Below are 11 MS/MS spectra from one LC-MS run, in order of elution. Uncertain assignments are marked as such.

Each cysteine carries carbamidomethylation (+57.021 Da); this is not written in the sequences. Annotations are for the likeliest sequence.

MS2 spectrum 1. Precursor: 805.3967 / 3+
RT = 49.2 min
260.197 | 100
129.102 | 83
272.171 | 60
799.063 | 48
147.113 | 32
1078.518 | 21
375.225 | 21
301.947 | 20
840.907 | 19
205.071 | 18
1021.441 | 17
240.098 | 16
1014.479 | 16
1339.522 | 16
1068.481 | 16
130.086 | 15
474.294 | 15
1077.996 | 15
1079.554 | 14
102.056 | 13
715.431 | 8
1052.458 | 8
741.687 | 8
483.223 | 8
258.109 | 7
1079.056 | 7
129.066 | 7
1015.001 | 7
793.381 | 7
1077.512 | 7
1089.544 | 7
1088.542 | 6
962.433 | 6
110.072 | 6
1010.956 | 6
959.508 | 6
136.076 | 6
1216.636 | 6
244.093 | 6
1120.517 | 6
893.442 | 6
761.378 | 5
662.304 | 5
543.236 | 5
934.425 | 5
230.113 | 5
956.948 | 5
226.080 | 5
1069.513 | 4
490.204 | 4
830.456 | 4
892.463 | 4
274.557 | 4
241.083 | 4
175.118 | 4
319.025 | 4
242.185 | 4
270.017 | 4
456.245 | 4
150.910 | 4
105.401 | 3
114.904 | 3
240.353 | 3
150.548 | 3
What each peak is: y1 at 147.113 | y2 at 260.197 | y3 at 375.225 | y4 at 474.294 | y6 at 715.431 | y7 at 830.456 | y8 at 959.508 | y9 at 1088.542 | y10 at 1216.636 | y15++ at 892.463 | y17++ at 1014.479 | b2 at 258.109 | b18++ at 1077.512 | y1-H2O at 129.102 | y1-NH3 at 130.086 | y2-H2O at 242.185 | b2-H2O at 240.098 | b2-NH3 at 241.083 | b4-H2O at 483.223 | b8-H2O++ at 490.204 | b18-H2O++ at 1068.481 | a1 at 102.056 | a2 at 230.113 | parent-H2O+++ at 799.063 | internal DQ at 244.093 | internal DQIV at 456.245 | imm. H at 110.072 | y9 13C at 1089.544
Sequence: EQKDETHETVKEEDQIVDIK as its M+1 isotope
Estimated probability: 99%
PTMs: none

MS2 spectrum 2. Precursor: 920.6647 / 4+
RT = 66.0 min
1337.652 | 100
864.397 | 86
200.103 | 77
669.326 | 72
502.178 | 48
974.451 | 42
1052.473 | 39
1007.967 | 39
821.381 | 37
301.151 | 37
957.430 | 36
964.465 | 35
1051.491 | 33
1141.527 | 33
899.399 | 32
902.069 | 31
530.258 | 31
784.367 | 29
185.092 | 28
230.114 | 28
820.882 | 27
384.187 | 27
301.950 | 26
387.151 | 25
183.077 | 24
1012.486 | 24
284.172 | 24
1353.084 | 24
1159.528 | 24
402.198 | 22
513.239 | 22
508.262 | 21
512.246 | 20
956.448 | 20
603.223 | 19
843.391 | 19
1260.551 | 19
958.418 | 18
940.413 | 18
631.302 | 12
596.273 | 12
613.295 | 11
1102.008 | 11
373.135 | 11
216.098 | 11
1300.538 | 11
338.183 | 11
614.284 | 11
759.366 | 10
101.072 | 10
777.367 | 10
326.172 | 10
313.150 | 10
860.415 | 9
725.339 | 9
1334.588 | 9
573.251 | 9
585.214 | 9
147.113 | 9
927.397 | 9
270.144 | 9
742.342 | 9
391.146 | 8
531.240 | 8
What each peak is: y1 at 147.113 | y2 at 284.172 | y4 at 508.262 | y6 at 784.367 | y7 at 899.399 | y8 at 1012.486 | y9 at 1141.527 | y11 at 1337.652 | y11++ at 669.326 | y13++ at 777.367 | y14++ at 820.882 | y15++ at 864.397 | y17++ at 964.465 | y18++ at 1007.967 | y19++ at 1051.491 | y20++ at 1102.008 | y21++ at 1159.528 | y23++ at 1260.551 | y25+++ at 902.069 | b2 at 200.103 | b3 at 301.151 | b4 at 402.198 | b5 at 530.258 | b6 at 631.302 | b7 at 759.366 | b8 at 860.415 | b9 at 974.451 | y12-NH3++ at 725.339 | b2-NH3 at 183.077 | b4-H2O at 384.187 | b5-H2O at 512.246 | b5-NH3 at 513.239 | b6-H2O at 613.295 | b7-NH3 at 742.342 | b8-NH3 at 843.391 | b9-H2O at 956.448 | b9-NH3 at 957.430 | internal PS at 185.092 | internal TN at 216.098 | internal QT at 230.114 | internal TNP at 313.150 | internal EPV at 326.172 | internal PSSD at 387.151 | internal DTSS at 391.146 | internal PSSDD at 502.178 | internal PSSDDT at 603.223 | imm. Q at 101.072 | y14++ 13C at 821.381
Sequence: AQTTQTQTNPSSDDTSSSLSSSEPVELDFESHHK as its M+2 isotope
Estimated probability: 99%
PTMs: none

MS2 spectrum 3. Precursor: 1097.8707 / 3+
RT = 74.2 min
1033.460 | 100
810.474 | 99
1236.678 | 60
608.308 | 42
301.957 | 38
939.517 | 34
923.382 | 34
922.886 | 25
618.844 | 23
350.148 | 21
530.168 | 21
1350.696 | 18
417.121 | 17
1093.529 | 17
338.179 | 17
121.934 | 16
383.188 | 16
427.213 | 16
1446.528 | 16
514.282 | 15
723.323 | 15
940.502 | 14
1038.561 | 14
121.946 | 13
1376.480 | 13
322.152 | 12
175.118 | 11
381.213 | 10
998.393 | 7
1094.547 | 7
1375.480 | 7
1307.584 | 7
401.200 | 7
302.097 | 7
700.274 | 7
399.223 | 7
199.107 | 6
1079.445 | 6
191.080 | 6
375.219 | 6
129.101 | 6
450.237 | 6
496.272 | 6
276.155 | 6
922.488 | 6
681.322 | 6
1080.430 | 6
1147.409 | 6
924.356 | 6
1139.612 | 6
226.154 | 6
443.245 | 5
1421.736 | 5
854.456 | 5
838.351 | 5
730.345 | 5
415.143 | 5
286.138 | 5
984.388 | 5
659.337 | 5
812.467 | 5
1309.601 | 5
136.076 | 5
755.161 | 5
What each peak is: y2 at 276.155 | y3 at 375.219 | y7 at 810.474 | y8 at 939.517 | y9 at 1038.561 | y10 at 1139.612 | y11 at 1236.678 | y11++ at 618.844 | y12 at 1350.696 | y13 at 1421.736 | b4 at 443.245 | b5 at 514.282 | b8 at 854.456 | y1-H2O at 129.101 | y8-NH3 at 922.488 | b5-H2O at 496.272 | internal N(+0.98)GE at 302.097 | internal DLTA at 401.200 | internal N(+0.98)GED at 417.121 | internal PTVE at 427.213
Sequence: LDLTAPKDPNETSN(+0.98)GEDAANPTVEPPQLVEK as its M+1 isotope
Estimated probability: 75%
Lower-ranked matches: LDLTAPKDPN(+0.98)ETSNGEDAANPTVEPPQLVEK as its M+1 isotope [10%]; something unlisted [15%]

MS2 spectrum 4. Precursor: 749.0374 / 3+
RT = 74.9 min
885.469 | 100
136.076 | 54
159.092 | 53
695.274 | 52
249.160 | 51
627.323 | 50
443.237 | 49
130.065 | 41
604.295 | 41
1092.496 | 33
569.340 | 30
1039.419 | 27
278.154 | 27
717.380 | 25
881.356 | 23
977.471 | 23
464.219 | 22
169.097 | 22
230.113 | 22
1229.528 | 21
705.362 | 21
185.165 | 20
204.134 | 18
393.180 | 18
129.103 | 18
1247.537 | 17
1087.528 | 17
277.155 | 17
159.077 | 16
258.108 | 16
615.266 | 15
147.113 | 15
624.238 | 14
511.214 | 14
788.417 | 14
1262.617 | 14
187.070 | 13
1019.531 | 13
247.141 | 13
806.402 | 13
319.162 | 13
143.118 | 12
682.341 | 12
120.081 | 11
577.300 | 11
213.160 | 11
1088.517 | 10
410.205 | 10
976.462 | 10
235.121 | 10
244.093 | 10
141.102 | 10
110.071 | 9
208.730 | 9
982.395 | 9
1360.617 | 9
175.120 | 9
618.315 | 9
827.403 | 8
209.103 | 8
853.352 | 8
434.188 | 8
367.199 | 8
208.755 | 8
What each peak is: y1 at 147.113 | y2 at 204.134 | y3 at 319.162 | y4 at 434.188 | y6 at 604.295 | y7 at 717.380 | y8 at 788.417 | y9 at 885.469 | y9++ at 443.237 | b2 at 277.155 | b7 at 827.403 | b11 at 1247.537 | b12 at 1360.617 | y1-H2O at 129.103 | y13-H2O++ at 627.323 | y19-NH3++ at 976.462 | b11-H2O at 1229.528 | b11-H2O++ at 615.266 | a2 at 249.160 | internal PA-CO at 141.102 | internal GT at 159.077 | internal PA at 169.097 | internal DA at 187.070 | internal AH at 209.103 | internal QD at 244.093 | imm. H at 110.071 | imm. Y at 136.076
Sequence: LYQDAHVM(+15.99)DGTLPAIGLDN(+0.98)GK
Estimated probability: 99%
PTMs: oxidation on M8 and deamidation on N19

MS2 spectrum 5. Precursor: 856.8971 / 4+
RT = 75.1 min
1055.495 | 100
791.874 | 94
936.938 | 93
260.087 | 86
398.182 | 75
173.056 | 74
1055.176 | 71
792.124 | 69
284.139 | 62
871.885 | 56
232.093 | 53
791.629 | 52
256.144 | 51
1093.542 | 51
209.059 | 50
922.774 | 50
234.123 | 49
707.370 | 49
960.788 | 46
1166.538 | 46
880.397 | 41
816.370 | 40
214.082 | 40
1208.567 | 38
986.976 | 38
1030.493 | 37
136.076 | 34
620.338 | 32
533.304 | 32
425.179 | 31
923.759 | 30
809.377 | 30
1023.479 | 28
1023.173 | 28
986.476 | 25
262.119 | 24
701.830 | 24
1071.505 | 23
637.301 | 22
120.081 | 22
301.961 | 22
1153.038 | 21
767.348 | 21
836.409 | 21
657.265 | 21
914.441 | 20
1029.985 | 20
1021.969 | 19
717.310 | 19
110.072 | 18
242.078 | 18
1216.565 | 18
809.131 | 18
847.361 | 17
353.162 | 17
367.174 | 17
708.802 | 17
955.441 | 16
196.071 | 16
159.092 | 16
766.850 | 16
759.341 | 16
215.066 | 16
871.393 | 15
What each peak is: y5 at 533.304 | y6 at 620.338 | y7 at 707.370 | y8 at 836.409 | y11 at 1093.542 | y12 at 1208.567 | y14++ at 701.830 | y15++ at 759.341 | y16++ at 816.370 | y17++ at 880.397 | y18++ at 936.938 | y19++ at 986.476 | y20++ at 1029.985 | y23++ at 1166.538 | y27+++ at 922.774 | y28+++ at 960.788 | y30+++ at 1055.176 | y30++++ at 791.629 | b2 at 173.056 | b3 at 260.087 | b6 at 657.265 | y17-H2O++ at 871.393 | y17-NH3++ at 871.885 | y21-H2O++ at 1071.505 | b3-H2O at 242.078 | b14-H2O++ at 717.310 | b15-H2O++ at 766.850 | b15-NH3++ at 767.348 | a3 at 232.093 | internal PW-CO at 256.144 | internal PW at 284.139 | internal PWN at 398.182 | imm. H at 110.072 | imm. W at 159.092 | y30++++ 13C at 791.874 | y30++++ 13C2 at 792.124 | y19++ 13C at 986.976 | y20++ 13C at 1030.493
Sequence: DGSPWNPTHVGDTSVLQNDGHN(+0.98)GLSESSGSITR as its M+2 isotope
Estimated probability: 90%
PTMs: deamidation on N22

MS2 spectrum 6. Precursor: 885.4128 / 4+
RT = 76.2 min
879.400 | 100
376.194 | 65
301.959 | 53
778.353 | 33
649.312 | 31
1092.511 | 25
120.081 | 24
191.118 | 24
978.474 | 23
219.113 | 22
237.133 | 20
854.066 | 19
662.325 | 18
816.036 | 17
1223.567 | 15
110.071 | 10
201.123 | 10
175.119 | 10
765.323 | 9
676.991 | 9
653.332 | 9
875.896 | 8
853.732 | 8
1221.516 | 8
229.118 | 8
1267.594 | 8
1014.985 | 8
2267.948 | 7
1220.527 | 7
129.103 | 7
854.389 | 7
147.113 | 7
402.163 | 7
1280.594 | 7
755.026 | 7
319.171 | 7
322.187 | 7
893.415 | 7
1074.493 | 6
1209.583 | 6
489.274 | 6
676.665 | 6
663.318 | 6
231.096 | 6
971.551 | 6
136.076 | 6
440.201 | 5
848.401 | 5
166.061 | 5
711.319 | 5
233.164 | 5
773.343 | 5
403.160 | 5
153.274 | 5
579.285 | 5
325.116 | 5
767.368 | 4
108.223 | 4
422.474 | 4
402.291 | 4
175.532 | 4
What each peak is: y1 at 175.119 | y3 at 319.171 | y4 at 376.194 | y5 at 489.274 | y6 at 649.312 | y7 at 778.353 | y8 at 879.400 | y8++ at 440.201 | y9 at 978.474 | y10 at 1092.511 | b2 at 219.113 | b13++ at 711.319 | b17++ at 893.415 | b19+++ at 676.665 | b24+++ at 853.732 | y10-H2O at 1074.493 | a2 at 191.118 | internal VT at 201.123 | internal LD at 229.118 | internal TE at 231.096 | internal VH at 237.133 | internal QEGS at 402.163 | imm. H at 110.071 | imm. F at 120.081 | b24+++ 13C at 854.066
Sequence: AFLDVHEQEGSHAGGIHLEMTGQNVTECIGGSR as its M+2 isotope
Estimated probability: 55%
Lower-ranked matches: AFLDVHEQEGSHAGGIHLEMTGQ(+0.98)NVTECIGGSR as its M+1 isotope [20%]; AFLDVHEQ(+0.98)EGSHAGGIHLEMTGQNVTECIGGSR as its M+1 isotope [10%]
Either deamidation, or the instrument picked a heavier isotope.

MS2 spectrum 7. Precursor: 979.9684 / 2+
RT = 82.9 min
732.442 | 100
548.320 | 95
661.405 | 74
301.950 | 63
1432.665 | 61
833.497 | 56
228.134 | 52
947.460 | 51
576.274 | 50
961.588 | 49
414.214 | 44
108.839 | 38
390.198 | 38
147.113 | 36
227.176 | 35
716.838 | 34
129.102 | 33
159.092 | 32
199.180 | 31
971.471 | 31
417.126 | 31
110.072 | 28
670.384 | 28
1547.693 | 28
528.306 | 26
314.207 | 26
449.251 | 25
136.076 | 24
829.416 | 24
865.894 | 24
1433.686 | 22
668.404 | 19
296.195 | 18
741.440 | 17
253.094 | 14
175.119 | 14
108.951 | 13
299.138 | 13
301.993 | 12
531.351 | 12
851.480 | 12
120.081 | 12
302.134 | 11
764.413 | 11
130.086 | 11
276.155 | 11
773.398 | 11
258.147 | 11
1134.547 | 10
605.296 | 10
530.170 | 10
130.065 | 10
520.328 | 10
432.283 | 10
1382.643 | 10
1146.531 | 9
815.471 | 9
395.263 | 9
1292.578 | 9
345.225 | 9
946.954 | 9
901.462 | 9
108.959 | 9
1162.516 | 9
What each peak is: y1 at 147.113 | y2 at 276.155 | y3 at 390.198 | y4 at 576.274 | y7 at 829.416 | y10 at 1162.516 | b2 at 228.134 | b3 at 414.214 | y1-H2O at 129.102 | y1-NH3 at 130.086 | y2-H2O at 258.147 | parent-CH4SO++ at 946.954 | imm. H at 110.072 | imm. W at 159.092 | parent-CH4SO++ 13C at 947.460
Sequence: VQWMHIDM(+15.99)AGPVWNEK as its M+2 isotope
Estimated probability: 85%
Lower-ranked matches: VQWM(+15.99)HIDMAGPVWNEK as its M+2 isotope [15%]
The peaks do not settle the modification site.
PTMs: oxidation on M8

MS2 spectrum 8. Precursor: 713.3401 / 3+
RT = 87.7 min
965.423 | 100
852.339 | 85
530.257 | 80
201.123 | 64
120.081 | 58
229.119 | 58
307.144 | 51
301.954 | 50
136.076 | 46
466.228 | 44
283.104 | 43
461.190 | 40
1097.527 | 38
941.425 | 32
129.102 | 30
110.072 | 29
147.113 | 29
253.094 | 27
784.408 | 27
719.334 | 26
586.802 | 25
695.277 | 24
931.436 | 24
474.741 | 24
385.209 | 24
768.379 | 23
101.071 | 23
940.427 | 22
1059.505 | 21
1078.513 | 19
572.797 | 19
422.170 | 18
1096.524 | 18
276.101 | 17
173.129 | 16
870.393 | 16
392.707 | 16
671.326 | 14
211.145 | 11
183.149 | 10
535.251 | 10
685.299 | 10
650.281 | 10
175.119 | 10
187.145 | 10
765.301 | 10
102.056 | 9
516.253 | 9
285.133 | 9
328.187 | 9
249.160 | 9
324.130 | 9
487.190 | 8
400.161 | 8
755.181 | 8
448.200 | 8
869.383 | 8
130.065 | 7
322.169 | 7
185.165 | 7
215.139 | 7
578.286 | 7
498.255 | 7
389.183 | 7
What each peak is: y1 at 147.113 | y2 at 307.144 | y3 at 422.170 | y4 at 535.251 | y5 at 650.281 | y6 at 765.301 | y7 at 852.339 | y8 at 965.423 | y9 at 1078.513 | b3 at 324.130 | b4 at 461.190 | b6 at 671.326 | b7 at 784.408 | b7++ at 392.707 | b8 at 931.436 | b8++ at 466.228 | b9 at 1059.505 | b9++ at 530.257 | b10++ at 586.802 | y1-H2O at 129.102 | b10-NH3++ at 578.286 | internal LS-CO at 173.129 | internal PL-CO at 183.149 | internal LS at 201.123 | internal PL at 211.145 | internal DL at 229.119 | internal M(+15.99)Q at 276.101 | internal LM(+15.99)Q at 389.183 | imm. Q at 101.071 | imm. H at 110.072
Sequence: DAHHPLLM(+15.99)QILSDDLDCK as its M+1 isotope
Estimated probability: 99%
PTMs: oxidation on M8

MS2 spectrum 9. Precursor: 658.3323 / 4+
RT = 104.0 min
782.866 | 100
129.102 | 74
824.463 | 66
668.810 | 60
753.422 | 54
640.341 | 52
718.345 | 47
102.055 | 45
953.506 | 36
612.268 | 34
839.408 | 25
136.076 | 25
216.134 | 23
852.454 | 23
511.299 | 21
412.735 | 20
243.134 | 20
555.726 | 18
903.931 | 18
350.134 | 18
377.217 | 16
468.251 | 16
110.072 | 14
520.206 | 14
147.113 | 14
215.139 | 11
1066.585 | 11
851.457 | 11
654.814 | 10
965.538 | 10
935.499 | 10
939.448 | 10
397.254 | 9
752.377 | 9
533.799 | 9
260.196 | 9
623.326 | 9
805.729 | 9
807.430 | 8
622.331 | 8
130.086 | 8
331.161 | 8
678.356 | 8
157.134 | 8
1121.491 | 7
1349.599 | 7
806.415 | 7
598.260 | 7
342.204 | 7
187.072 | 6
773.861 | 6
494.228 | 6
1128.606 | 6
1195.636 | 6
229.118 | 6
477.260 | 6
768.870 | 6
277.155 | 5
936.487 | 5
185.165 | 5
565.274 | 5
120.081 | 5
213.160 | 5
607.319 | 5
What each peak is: y1 at 147.113 | y2 at 260.196 | y3 at 397.254 | y4 at 511.299 | y5 at 640.341 | y6 at 753.422 | y6++ at 377.217 | y7 at 824.463 | y7++ at 412.735 | y8 at 953.506 | y8++ at 477.260 | y9 at 1066.585 | y9++ at 533.799 | y10 at 1195.636 | y22+++ at 805.729 | b2 at 216.134 | b3 at 331.161 | b10++ at 520.206 | b11++ at 555.726 | b12++ at 612.268 | b13++ at 668.810 | b14++ at 718.345 | b15++ at 782.866 | b16++ at 839.408 | b17++ at 903.931 | b18++ at 939.448 | y1-H2O at 129.102 | y1-NH3 at 130.086 | y5-H2O at 622.331 | y7-NH3 at 807.430 | y8-H2O at 935.499 | y8-NH3 at 936.487 | y8-H2O++ at 468.251 | b15-H2O++ at 773.861 | internal LV-CO at 185.165 | internal LV at 213.160 | internal EL-CO at 215.139 | internal VE at 229.118 | internal EL at 243.134 | internal LVE at 342.204 | imm. E at 102.055 | imm. H at 110.072
Sequence: SKDSND(-18.01)GSEHALLVELEALENHLK
Estimated probability: 40%
Lower-ranked matches: SKDS(-18.01)NDGSEHALLVELEALENHLK [20%]; SKDSNDGS(-18.01)EHALLVELEALENHLK [20%]; SKD(-18.01)SNDGSEHALLVELEALENHLK [5%]; something unlisted [15%]
The peaks do not settle the modification site.

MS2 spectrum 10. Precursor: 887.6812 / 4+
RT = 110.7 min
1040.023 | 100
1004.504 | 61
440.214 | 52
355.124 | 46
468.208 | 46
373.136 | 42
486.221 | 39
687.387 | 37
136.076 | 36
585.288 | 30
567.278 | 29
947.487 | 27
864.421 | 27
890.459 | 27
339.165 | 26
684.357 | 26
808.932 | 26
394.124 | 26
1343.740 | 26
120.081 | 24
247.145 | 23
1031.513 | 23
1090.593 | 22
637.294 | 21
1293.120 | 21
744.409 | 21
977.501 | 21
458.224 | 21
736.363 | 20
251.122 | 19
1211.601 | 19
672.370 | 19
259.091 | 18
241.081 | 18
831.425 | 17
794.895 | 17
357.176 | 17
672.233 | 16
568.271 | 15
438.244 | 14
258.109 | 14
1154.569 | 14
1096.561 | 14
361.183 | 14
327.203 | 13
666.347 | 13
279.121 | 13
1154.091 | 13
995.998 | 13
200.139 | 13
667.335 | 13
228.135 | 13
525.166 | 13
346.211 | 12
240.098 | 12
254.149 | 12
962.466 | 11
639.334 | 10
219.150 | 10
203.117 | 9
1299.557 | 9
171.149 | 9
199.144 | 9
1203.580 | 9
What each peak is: y4 at 438.244 | y13++ at 687.387 | y14++ at 744.409 | y15++ at 808.932 | y16++ at 890.459 | y17++ at 947.487 | y18++ at 1004.504 | y19++ at 1040.023 | y20++ at 1096.561 | y21++ at 1154.091 | y22++ at 1211.601 | y23++ at 1293.120 | b2 at 259.091 | b3 at 373.136 | b4 at 486.221 | b5 at 585.288 | b6 at 684.357 | b7 at 831.425 | b8 at 962.466 | y18-NH3++ at 995.998 | y19-NH3++ at 1031.513 | b2-H2O at 241.081 | b3-H2O at 355.124 | b4-H2O at 468.208 | b5-H2O at 567.278 | b6-H2O at 666.347 | b6-NH3 at 667.335 | a4 at 458.224 | internal VV-CO at 171.149 | internal VV at 199.144 | internal NI-CO at 200.139 | internal VF-CO at 219.150 | internal NI at 228.135 | internal VF at 247.145 | internal NIV at 327.203 | internal ENI-H2O at 339.165 | internal VVF at 346.211 | internal ENI at 357.176 | internal YDD at 394.124 | internal MYDD at 525.166 | imm. F at 120.081 | imm. Y at 136.076
Sequence: EENIVVFMYDDIANNYENPRPGTIINSPHGK as its M+1 isotope
Estimated probability: 99%
PTMs: none

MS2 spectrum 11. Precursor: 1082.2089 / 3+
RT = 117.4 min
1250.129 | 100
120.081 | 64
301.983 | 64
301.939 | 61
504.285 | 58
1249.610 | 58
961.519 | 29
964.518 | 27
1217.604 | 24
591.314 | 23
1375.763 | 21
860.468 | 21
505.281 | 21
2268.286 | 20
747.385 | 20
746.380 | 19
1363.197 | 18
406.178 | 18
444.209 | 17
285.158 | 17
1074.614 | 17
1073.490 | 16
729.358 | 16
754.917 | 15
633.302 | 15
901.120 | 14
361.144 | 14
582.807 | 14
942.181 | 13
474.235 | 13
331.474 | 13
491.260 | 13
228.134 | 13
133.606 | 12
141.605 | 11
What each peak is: y4 at 504.285 | y5 at 591.314 | y8 at 964.518 | y22++ at 1249.610 | y24++ at 1363.197 | b4 at 406.178 | b6 at 633.302 | b7 at 746.380 | b7-NH3 at 729.358 | internal NGL at 285.158 | imm. F at 120.081 | b7 13C at 747.385
Sequence: FSNGLNIPDLISEHLGQESPMPYLSPM(+15.99)LK as its M+1 isotope
Estimated probability: 90%
PTMs: oxidation on M27

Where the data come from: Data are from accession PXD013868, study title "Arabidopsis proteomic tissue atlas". The sample was sourced from Arabidopsis thaliana. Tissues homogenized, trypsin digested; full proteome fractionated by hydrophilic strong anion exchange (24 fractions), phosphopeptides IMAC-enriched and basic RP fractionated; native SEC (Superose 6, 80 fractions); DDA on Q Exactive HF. The sample: strain: Columbia-0; genotype: wild type. Digestion was done with trypsin. MS instrument: Q Exactive HF | fragmentation: HCD.